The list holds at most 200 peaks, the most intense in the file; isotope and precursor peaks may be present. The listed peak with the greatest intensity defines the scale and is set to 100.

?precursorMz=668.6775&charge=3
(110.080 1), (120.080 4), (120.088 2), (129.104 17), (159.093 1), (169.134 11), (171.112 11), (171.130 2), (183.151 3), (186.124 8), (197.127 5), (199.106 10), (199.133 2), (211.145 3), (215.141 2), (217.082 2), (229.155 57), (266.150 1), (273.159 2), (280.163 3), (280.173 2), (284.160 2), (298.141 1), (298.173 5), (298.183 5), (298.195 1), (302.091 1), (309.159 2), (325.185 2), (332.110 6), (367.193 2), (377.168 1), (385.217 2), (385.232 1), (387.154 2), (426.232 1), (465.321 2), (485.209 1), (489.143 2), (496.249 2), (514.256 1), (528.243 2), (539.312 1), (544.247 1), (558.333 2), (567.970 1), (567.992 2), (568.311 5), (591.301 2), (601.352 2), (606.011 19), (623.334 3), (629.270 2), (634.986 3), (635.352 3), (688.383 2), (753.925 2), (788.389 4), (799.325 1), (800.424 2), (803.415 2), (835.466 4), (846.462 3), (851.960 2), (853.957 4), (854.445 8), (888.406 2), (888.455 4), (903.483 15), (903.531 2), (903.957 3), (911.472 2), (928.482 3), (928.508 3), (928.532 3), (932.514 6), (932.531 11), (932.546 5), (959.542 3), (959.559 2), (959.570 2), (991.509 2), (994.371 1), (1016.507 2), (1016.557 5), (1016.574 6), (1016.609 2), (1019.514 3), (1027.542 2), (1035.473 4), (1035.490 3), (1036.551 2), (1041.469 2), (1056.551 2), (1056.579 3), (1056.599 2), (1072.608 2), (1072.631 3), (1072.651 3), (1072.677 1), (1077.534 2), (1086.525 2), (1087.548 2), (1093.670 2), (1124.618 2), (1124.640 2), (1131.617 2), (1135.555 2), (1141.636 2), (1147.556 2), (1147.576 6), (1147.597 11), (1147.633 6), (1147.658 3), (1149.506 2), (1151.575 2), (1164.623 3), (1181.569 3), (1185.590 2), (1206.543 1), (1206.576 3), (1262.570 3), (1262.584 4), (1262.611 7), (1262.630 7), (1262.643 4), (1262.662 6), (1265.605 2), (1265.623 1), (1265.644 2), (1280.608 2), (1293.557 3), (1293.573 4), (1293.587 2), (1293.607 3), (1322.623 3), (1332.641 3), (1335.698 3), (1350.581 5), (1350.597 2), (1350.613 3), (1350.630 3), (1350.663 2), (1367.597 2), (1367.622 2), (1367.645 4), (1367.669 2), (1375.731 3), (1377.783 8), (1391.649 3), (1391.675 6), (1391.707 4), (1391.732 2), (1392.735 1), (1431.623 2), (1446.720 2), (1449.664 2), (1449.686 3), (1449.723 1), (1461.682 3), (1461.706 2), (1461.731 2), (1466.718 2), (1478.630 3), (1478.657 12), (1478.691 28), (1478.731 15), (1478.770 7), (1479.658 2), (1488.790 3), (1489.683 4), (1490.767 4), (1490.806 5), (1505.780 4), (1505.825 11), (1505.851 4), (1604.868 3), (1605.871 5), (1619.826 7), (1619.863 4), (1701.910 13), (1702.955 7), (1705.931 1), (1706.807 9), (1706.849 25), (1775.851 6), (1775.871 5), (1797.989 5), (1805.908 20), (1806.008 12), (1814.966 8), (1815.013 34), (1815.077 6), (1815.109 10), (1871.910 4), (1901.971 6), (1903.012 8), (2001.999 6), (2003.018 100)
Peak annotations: 229.155 = y2 +PI | 558.333 = y6 | 1131.617 = y11 | 1375.731 = y13 +ML | 688.383 = y13^2 | 1490.767 = y14 +D | 1619.826 = y15 +E | 1706.849 = y16 +S | 1805.908 = y17 +V | 1903.012 = y18 +P | 199.106 = b2 +TP | 298.173 = b3 +V | 514.256 = b5 +SE | 629.270 = b6 +D | 1086.525 = b10 | 1185.590 = b11 +V | 1332.641 = b12 +F | 1446.720 = b13 +N | 1775.871 = b17 | 888.455 = b17^2 | 211.145 = y2-18 | 1056.579 = y10-18 | 280.163 = b3-18 | 367.193 = b4-18 | 171.112 = a2 | 266.150 = int. PVS-18 | 284.160 = int. PVS | 332.110 = int. SED | 120.080 = F immonium
Peptide: TPVSEDMLGRVFNGSGKPI (strong, 90%)
Chemical formula: C87H142N24O28S
Explained intensity: 21%
Bonds covered: 12 of 18
Precursor neutral mass: 2003.011 Da
Order not fixed by the main ion series: M7-L8, G9-R10, G14-K17, P18-I19

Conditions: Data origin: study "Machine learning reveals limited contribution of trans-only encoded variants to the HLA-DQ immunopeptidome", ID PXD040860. The specimen is from Homo sapiens. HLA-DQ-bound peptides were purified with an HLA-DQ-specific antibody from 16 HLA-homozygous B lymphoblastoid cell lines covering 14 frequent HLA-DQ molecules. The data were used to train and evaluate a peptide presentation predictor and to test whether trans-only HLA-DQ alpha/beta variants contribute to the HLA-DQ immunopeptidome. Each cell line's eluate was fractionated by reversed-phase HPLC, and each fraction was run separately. The sample: run type: fraction series; strain: IHW09090; material: HLA-homozygous B lymphoblastoid cells; medium: RPMI with 15% fetal bovine serum and sodium pyruvate; extract: HLA-DQ-bound peptides (SPVL3 antibody affinity eluate); fraction: RP-HPLC fraction 23. No digest: the peptides were measured without adding a protease. The mass spectrometer was TripleTOF 5600.